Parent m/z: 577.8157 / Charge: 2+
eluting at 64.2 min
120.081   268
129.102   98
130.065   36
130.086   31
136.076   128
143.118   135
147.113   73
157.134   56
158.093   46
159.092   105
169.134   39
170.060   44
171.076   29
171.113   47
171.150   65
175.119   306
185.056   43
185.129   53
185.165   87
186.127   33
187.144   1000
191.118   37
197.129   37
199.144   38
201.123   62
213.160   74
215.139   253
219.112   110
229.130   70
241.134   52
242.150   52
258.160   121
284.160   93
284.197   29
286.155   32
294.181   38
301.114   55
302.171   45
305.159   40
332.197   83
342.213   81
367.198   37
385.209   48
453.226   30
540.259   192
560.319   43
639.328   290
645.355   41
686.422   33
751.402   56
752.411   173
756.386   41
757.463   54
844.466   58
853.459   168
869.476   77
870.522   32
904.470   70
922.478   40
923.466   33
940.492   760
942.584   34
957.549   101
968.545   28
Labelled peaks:
ion	m/z
y1+ +K	147.11
y2+ +F	294.18
y6+	756.39
y7+ +I	869.48
y8+ +V	968.55
b2+ +WV	286.16
y1-H2O+	129.10
y1-NH3+	130.09
a2+	258.16
imm(F)	120.08
imm(Y)	136.08
imm(W)	159.09
Sequence: WVIVEAYFK
Match confidence: 90%
Modified residues: none
Formula: C59H83N11O13
Theoretical neutral mass: 1153.6172 Da
Error: -0.3 ppm
Observed mass: 1153.617 Da
Residues whose order the peaks leave open: V4-Y7

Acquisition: Sample conditions: organism: Metallosphaera javensis; material: whole cells; treatment: none (host monoculture). Proteins were proteolysed with trypsin. Instrument and fragmentation method: Orbitrap Exploris 480, HCD.